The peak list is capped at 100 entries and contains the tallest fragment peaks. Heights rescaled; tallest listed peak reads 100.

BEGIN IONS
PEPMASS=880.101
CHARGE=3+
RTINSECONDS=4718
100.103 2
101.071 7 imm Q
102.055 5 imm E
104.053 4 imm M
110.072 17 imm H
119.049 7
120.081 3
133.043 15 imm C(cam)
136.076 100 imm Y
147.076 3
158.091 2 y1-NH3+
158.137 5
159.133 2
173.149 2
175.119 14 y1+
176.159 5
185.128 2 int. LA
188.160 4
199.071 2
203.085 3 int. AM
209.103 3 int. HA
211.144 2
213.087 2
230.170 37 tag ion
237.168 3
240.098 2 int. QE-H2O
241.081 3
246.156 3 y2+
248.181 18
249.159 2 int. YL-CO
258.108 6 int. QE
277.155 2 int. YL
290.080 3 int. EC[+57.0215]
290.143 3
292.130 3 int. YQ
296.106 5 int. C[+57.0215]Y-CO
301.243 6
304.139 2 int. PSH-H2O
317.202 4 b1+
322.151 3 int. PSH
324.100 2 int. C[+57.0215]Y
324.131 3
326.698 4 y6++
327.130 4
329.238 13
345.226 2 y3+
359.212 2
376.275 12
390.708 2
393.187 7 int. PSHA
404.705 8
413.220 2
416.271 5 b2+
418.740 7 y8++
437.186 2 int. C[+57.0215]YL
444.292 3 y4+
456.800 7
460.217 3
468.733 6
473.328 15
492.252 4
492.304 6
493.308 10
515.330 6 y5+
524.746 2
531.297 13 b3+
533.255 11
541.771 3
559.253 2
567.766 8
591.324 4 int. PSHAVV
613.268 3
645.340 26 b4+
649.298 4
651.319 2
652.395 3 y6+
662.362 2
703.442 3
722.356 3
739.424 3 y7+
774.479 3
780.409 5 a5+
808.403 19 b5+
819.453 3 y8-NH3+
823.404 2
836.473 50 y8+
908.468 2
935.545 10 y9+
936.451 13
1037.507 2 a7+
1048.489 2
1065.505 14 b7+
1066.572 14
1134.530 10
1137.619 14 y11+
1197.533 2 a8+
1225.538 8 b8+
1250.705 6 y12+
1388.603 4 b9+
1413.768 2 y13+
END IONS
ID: [+229.1629]-SVDNYQEC[+57.0215]YLAMVPSHAVVAR
Conf.: high
Formula: C112[13C]4H181N30[15N]O35S2; Monoisotopic mass: 2637.2882 Da; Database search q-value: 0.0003; Taxon: Bos taurus; Neutral mass: 2637.281 Da; Residues whose order the peaks leave open: Q6-E7, A11-M12

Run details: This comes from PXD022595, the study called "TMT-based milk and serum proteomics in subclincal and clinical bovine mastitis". Sample source (organism): Bos taurus. Sample conditions: material: serum. The digesting enzyme was trypsin. MS instrument: Q Exactive.